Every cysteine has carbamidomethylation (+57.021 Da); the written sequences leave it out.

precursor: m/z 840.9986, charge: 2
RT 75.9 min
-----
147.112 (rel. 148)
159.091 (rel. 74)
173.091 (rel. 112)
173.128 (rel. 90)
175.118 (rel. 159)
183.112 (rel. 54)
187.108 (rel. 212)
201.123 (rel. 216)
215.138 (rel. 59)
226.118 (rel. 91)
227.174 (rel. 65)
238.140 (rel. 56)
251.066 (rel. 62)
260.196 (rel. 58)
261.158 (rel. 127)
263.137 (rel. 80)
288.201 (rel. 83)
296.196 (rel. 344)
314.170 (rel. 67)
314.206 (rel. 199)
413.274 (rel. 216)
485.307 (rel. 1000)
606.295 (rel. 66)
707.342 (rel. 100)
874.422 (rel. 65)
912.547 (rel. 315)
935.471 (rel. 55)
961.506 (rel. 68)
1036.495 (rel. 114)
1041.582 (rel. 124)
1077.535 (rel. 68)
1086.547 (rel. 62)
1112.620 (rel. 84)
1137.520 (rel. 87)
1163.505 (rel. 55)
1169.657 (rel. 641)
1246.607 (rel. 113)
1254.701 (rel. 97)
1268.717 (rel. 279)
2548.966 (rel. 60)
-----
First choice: VTLVVGASQDIIPQLK [near certain, 99%]
Formula: C76H133N19O23
Bonds covered: 9 of 15
Protein match: Catechol O-methyltransferase (COMT, P21964)
Protein positions: 162-177
Protein's organism: Homo sapiens
Measured neutral mass: 1679.983 Da
Order not fixed by the main ion series: V1-T2, S8-I12, P13-Q14
Fragment assignments:
147.112,y1
173.128,a2
183.112,b2-H2O
201.123,b2
215.138,internal TL
226.118,internal PQ
227.174,internal II
260.196,y2
296.196,b3-H2O
314.206,b3
413.274,b4
485.307,y4
1041.582,y9
1112.620,y10
1169.657,y11
1268.717,y12

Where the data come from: Species sampled: Homo sapiens. Sample details: material: laser-microdissected glomeruli (FFPE kidney biopsy); clinical group: dense deposit disease. Digestion: trypsin.